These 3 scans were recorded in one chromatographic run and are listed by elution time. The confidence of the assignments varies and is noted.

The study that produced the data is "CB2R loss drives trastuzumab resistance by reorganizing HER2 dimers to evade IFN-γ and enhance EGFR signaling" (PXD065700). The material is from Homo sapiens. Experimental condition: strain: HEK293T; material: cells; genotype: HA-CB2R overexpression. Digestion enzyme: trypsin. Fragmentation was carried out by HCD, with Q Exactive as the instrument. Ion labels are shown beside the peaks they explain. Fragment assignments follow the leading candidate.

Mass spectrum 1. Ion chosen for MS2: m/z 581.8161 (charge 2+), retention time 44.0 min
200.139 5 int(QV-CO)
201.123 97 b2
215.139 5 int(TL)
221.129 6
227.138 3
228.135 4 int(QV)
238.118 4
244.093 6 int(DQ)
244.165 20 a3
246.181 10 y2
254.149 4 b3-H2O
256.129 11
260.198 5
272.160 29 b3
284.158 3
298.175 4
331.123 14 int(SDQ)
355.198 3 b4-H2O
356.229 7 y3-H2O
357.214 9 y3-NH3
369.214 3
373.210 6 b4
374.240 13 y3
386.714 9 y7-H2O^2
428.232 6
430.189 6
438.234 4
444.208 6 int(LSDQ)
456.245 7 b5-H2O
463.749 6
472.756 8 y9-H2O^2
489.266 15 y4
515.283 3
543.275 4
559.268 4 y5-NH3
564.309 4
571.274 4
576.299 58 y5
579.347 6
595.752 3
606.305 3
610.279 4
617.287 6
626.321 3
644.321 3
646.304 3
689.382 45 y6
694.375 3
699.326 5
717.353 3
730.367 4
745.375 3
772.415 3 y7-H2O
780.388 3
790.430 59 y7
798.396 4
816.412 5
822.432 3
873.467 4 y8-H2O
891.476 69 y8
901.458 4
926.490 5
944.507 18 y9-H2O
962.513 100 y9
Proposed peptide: SLATTLSDQVK
Confidence: very likely
Next best: none in contention
Matched intensity: 81% | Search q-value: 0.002 | Source protein: Cannabinoid receptor 2 (CNR2, P34972) | Precursor neutral mass: 1161.618 Da

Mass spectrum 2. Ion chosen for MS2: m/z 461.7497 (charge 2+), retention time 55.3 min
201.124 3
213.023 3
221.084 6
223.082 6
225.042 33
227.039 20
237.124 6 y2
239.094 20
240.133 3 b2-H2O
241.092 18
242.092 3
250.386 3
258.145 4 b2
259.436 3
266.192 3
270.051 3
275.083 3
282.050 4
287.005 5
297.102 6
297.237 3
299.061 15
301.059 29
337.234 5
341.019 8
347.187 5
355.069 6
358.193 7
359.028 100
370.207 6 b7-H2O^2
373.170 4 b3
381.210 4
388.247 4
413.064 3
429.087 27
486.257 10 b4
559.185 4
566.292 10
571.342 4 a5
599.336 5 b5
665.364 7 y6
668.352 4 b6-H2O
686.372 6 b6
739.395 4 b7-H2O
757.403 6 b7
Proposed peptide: KEDLISAF
Confidence: likely
Next best: none in contention
Precursor neutral mass: 921.485 Da

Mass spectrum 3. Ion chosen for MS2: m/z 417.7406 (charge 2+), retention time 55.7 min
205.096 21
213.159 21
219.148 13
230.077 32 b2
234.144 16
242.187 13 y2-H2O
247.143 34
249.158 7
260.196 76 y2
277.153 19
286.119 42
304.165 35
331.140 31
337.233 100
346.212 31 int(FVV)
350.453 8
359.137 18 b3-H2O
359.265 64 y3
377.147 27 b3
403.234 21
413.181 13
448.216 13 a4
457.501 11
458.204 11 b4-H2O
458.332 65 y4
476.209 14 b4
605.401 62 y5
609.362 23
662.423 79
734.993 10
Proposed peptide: NDFVVLK
Confidence: very likely
Next best: none in contention
Matched intensity: 46% | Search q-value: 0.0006 | Precursor neutral mass: 833.467 Da